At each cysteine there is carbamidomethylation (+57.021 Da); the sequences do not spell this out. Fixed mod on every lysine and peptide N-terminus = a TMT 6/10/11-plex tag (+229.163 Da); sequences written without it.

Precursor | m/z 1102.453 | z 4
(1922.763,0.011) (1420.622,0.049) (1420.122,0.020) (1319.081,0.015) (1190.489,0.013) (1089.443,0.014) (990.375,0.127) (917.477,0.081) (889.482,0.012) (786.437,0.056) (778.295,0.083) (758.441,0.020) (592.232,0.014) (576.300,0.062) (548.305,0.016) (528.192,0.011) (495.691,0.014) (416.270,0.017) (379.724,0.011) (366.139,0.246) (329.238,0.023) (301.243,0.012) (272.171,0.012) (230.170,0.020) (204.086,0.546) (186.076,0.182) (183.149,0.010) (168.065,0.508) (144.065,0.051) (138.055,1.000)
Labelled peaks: nothing assigned
Candidates, best first: no peptide assigned

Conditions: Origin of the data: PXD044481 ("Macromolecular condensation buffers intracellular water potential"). Species sampled: Mus musculus. Sample details: material: primary lung fibroblasts; tmt channels: control, hypoosmotic, hyperosmotic, low temperature, high temperature (duplicates) mixed in one run. Proteolytic enzyme: trypsin. Spectra from Q Exactive, fragmentation method HCD.